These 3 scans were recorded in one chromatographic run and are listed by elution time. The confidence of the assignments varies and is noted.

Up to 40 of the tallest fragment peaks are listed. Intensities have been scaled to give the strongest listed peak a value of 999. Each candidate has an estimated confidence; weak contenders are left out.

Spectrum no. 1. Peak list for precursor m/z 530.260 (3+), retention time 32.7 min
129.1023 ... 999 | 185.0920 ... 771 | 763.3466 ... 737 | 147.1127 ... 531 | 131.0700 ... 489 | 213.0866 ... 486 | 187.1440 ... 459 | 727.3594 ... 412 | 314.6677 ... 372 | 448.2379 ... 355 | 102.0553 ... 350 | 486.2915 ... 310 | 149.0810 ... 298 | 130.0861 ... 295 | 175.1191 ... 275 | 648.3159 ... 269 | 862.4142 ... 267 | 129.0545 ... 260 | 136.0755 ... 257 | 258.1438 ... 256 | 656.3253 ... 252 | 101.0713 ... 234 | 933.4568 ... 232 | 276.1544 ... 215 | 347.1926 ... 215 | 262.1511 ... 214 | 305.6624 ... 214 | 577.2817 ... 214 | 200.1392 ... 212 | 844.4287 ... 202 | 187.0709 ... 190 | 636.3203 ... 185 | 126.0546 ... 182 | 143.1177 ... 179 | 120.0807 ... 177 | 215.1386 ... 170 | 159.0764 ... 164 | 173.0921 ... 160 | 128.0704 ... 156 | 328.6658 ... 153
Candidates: unassigned
Measured neutral mass: 1587.758 Da

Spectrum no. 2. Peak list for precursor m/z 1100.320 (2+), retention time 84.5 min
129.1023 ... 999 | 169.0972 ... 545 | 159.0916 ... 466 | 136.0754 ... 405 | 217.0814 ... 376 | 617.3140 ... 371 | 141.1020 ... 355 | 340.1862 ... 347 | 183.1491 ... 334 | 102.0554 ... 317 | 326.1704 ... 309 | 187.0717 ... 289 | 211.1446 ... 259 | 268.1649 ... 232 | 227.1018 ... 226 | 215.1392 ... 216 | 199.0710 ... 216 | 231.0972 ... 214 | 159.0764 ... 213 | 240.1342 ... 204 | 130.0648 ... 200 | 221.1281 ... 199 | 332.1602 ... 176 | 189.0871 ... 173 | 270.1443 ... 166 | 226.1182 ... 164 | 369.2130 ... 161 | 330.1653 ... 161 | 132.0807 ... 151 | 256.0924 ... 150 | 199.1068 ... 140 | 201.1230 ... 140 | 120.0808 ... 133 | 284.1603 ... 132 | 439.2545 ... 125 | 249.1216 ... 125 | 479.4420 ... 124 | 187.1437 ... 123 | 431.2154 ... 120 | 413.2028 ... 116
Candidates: not identified
Measured neutral mass: 2198.625 Da

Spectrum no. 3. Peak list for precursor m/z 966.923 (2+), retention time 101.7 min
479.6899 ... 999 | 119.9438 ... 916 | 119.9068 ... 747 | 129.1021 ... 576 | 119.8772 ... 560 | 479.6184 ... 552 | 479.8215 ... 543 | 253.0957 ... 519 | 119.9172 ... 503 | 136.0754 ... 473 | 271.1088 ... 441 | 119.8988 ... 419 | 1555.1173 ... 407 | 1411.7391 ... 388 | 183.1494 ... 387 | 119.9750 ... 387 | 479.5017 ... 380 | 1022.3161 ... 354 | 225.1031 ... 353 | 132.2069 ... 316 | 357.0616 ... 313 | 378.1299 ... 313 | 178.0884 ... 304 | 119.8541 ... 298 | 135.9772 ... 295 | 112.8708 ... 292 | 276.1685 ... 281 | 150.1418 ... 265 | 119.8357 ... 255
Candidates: not identified
Measured neutral mass: 1931.831 Da

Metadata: Taxonomy: Homo sapiens. The study investigates how ZNF384 fusion oncoproteins drive lineage-ambiguous acute leukemia. Here, RIME (rapid immunoprecipitation mass spectrometry of endogenous proteins) identifies chromatin-bound interaction partners of ZNF384 fusion proteins and wild-type ZNF384 compared with empty-vector controls, in triplicate. RIME: chromatin immunoprecipitation on beads, overnight on-bead trypsin digestion plus a second 4 h digest, C18 cleanup; Dionex Ultimate 3000 UHPLC with Q Exactive, top-10 DDA HCD. Experimental condition: extract: RIME chromatin immunoprecipitation. The proteins were cleaved with trypsin. How were the spectra acquired? On Q Exactive, using HCD.